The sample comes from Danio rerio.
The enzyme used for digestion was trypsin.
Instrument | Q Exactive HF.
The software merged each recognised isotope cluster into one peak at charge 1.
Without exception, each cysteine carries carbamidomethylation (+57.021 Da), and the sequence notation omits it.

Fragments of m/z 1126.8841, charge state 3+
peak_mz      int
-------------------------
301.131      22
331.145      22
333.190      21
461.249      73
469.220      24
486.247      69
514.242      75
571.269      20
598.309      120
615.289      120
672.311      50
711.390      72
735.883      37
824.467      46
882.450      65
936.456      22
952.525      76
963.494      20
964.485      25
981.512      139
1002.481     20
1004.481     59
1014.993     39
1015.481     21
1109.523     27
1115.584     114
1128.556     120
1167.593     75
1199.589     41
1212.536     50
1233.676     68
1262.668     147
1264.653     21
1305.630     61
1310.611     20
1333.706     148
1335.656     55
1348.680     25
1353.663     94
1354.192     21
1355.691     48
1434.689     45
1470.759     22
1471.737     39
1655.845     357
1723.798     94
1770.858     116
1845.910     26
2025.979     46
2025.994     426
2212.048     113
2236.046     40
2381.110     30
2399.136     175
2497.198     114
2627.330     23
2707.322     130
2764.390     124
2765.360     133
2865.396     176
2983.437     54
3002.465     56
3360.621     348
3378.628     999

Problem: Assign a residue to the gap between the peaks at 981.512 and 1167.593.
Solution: The gap comes to 186.081. The residue that fits is tryptophan (W), residue mass 186.079.

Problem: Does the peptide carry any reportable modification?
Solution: Modified: yes (deamidation on N16).

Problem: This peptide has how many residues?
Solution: Peptide length = 30 residues.

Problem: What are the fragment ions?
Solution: 333.190 = y3+, 461.249 = y4+, 598.309 = y5+, 711.390 = y6+, 824.467 = y7+, 952.525 = y8+, 1115.584 = y9+, 1262.668 = y10+, 1333.706 = y11+, 1470.759 = y12+, 735.883 = y12++, 1655.845 = y14+, 1770.858 = y15+, 936.456 = y16++, 2025.994 = y18+, 2212.048 = y20+, 1199.589 = y21++, 2497.198 = y22+, 1305.630 = y23++, 2707.322 = y24+, 1354.192 = y24++, 2764.390 = y25+, 2865.396 = y26+, 3002.465 = y27+, 514.242 = b4+, 615.289 = b5+, 672.311 = b6+, 882.450 = b8+, 981.512 = b9+, 1167.593 = b10+, 1353.663 = b12+, 1723.798 = b16+, 1004.481 = y18-H2O++, 2381.110 = y21-NH3+, 963.494 = b9-H2O+, 964.485 = b9-NH3+, 1335.656 = b12-H2O+, 486.247 = a4+, 3378.628 = precursor+, 301.131 = internal-YH

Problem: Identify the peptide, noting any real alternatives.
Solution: VNYHTGPIVWGEPGTN[+0.9840]GQHAFYQLIHQGTR
How sure: 99%